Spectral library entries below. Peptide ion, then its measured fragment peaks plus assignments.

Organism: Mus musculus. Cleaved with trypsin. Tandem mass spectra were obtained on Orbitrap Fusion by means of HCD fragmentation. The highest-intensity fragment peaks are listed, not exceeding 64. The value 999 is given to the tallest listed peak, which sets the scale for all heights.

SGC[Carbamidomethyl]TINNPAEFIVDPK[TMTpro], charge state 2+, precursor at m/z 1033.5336
(101.863 12)
(104.407 11)
(111.368 12)
(119.808 13)
(124.139 16)
(141.103 20) "int. PA-CO"
(143.629 16)
(145.061 17) "b2"
(169.097 23) "int. PA"
(173.493 58)
(173.502 265)
(204.151 22)
(214.082 21)
(229.093 28) "int. NN"
(230.171 32)
(244.076 17)
(254.804 21)
(297.119 39)
(298.140 63) "int. PAE"
(305.092 39) "b3"
(305.215 28) "intact tag"
(315.130 58)
(377.312 19)
(388.129 57) "b4-H2O"
(388.289 37)
(406.140 22) "b4"
(410.204 23)
(422.384 20)
(445.208 39) "int. PAEF"
(451.321 126) "y1"
(476.775 25)
(476.817 26)
(476.888 29)
(501.213 58) "b5-H2O"
(547.373 37)
(548.374 999) "y2"
(576.331 22)
(603.257 20)
(663.401 149) "y3"
(712.273 23)
(730.283 29) "b7-NH3"
(762.468 107) "y4"
(788.487 41)
(816.608 24)
(875.550 53) "y5"
(901.565 26)
(977.571 25)
(1023.640 23)
(1145.042 23)
(1319.759 57) "y9"
(1852.068 24)
(1959.699 21)
P(correct): 0.99

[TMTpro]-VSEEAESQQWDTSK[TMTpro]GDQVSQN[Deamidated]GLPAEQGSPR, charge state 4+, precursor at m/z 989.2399
(101.071 85) "Q immonium"
(102.055 73) "E immonium"
(159.092 130) "W immonium"
(169.098 57) "int. PA"
(173.494 128)
(173.503 269)
(201.088 58) "int. EA"
(204.087 102)
(216.098 175) "int. SQ"
(230.170 107)
(240.098 56)
(272.172 89) "y2"
(305.215 117) "intact tag"
(327.131 75)
(375.204 117)
(388.289 113)
(404.285 226) "b1"
(410.724 82)
(416.226 97) "y4"
(421.213 263) "y8^2"
(433.274 58)
(451.320 108)
(475.247 85)
(477.294 57)
(477.329 60)
(491.318 59) "b2"
(518.763 64)
(544.286 125) "y5"
(620.359 104) "b3"
(646.819 135)
(673.328 83) "y6"
(739.858 57)
(744.366 90) "y7"
(749.403 444) "b4"
(820.441 324) "b5"
(841.417 999) "y8"
(897.503 230)
(921.493 96) "a6"
(948.484 64)
(949.482 522) "b6"
(954.503 76) "y9"
(964.738 68)
(964.991 79)
(968.417 97)
(981.002 66)
(1011.523 470) "y10"
(1018.497 61) "b7-H2O"
(1036.519 186) "b7"
(1081.501 210)
(1107.570 104) "b14^2"
(1108.548 65) "y11-H2O"
(1126.553 371) "y11"
(1130.585 120) "y19^2"
(1146.565 68) "b8-H2O"
(1164.574 170) "b8"
(1181.605 99)
(1193.587 101) "b16^2"
(1238.611 58) "y21^2"
(1254.605 55) "y12"
(1292.638 160) "b9"
(1331.657 76) "y22^2"
(1341.645 185) "y13"
(1816.903 82)
(1818.898 54)
P(correct): 0.99

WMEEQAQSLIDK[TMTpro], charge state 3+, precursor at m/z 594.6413
(101.071 167) "Q immonium"
(110.072 110)
(120.081 154)
(136.077 49)
(155.082 44)
(159.092 182) "W immonium"
(170.060 52)
(171.076 46)
(173.129 113)
(173.502 324)
(175.119 70)
(198.088 58)
(199.071 45)
(199.181 75)
(200.103 101)
(201.124 92)
(218.100 43)
(230.171 129)
(233.181 57)
(241.689 41)
(258.109 63)
(259.094 52)
(261.091 82)
(269.125 56)
(270.108 45)
(290.133 130) "a2"
(305.216 154) "intact tag"
(307.614 47)
(318.128 101) "b2"
(323.226 71)
(328.163 53) "int. QAQ"
(369.141 102) "int. EEQ-H2O"
(387.152 62) "int. EEQ"
(388.290 108)
(390.132 70) "int. MEE"
(440.182 62)
(451.323 595) "y1"
(477.338 44)
(477.481 60)
(477.534 56)
(477.570 65)
(478.187 78)
(489.337 50)
(508.347 70)
(548.375 74)
(548.499 43)
(565.350 111)
(566.350 999) "y2"
(617.396 59)
(659.242 52)
(662.371 53)
(672.731 54)
(678.434 82)
(679.434 380) "y3"
(687.244 59) "b5-NH3"
(704.268 91) "b5"
(775.308 88) "b6"
(990.403 55) "b8"
(1026.652 124)
(1030.662 63)
(1031.659 126)
(1032.665 158)
(1086.459 45) "b9-NH3"
(1224.243 48)
P(correct): 0.99

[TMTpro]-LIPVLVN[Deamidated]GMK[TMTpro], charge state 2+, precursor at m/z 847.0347
(100.002 12)
(105.917 12)
(106.918 11)
(107.398 14)
(110.346 12)
(111.852 12)
(142.347 14)
(152.478 19)
(153.138 14)
(165.522 17)
(165.796 15)
(169.134 24) "int. PV-CO"
(173.499 338)
(185.166 22) "int. VL-CO"
(192.145 15)
(197.130 74) "int. PV"
(213.161 21) "int. VL"
(230.171 90)
(233.182 33)
(270.183 62)
(305.217 112) "intact tag"
(310.215 83) "int. IPV"
(330.516 17)
(355.272 22)
(381.287 26)
(388.291 28)
(390.307 207) "a1"
(417.299 49)
(418.302 999) "b1"
(451.324 233) "y1"
(476.856 24)
(476.913 22)
(490.659 20)
(503.391 115) "a2"
(514.483 22)
(530.383 52)
(531.387 816) "b2"
(550.395 27)
(564.350 22)
(582.366 61) "y2"
(638.386 36) "y9^2"
(639.387 609) "y3"
(696.391 29)
(699.512 29) "a4"
(726.510 21)
(727.509 125) "b4"
(754.415 467) "y4"
(754.483 26)
(764.452 34)
(840.593 165) "b5"
(853.483 191) "y5"
(939.664 102) "b6"
(966.566 127) "y6"
(1054.690 91) "b7"
(1144.680 40)
(1162.690 433) "y8"
(1162.819 29)
(1210.726 24)
(1275.774 53) "y9"
(1388.857 24)
(1530.927 32)
(1531.924 59)
(1535.935 44)
(1537.938 45)
P(correct): 0.99

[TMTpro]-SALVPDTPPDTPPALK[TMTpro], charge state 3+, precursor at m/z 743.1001
(136.076 108)
(169.097 99) "int. PA"
(171.113 67)
(173.495 249)
(173.504 202)
(175.119 106)
(213.087 137) "int. PD"
(217.082 55) "int. DT"
(230.170 82)
(276.167 76)
(296.125 106) "int. PDT-H2O"
(305.215 152) "intact tag"
(310.141 99) "int. PPD"
(314.134 65) "int. PDT"
(366.752 105) "y4^2"
(367.160 61)
(367.198 63) "int. TPPA"
(383.193 75)
(390.305 74)
(392.248 79) "b1"
(393.177 70)
(411.189 113) "int. PDTP"
(415.278 571) "y5^2"
(417.726 60)
(418.301 104)
(451.321 451) "y1"
(463.286 180) "b2"
(483.319 86)
(548.375 73) "a3"
(560.873 165)
(564.406 206) "y2"
(564.851 139)
(576.370 617) "b3"
(600.372 80)
(611.363 152) "y9-H2O^2"
(620.369 295) "y9^2"
(628.344 82)
(635.443 140) "y3"
(647.442 91) "a4"
(657.393 51)
(657.886 66)
(673.428 78)
(674.434 99)
(675.438 999) "b4"
(698.910 87)
(702.382 67)
(707.917 119)
(708.945 73)
(732.497 339) "y4"
(734.400 60)
(815.997 139)
(828.551 52)
(829.549 491) "y5"
(887.518 159) "b6"
(930.599 63) "y6"
(988.567 149) "b7"
(1067.542 99)
(1142.681 75) "y8"
(1322.720 129)
(1323.717 216)
(1326.728 71)
(1327.722 109)
(1329.732 130)
(1330.710 101)
P(correct): 0.99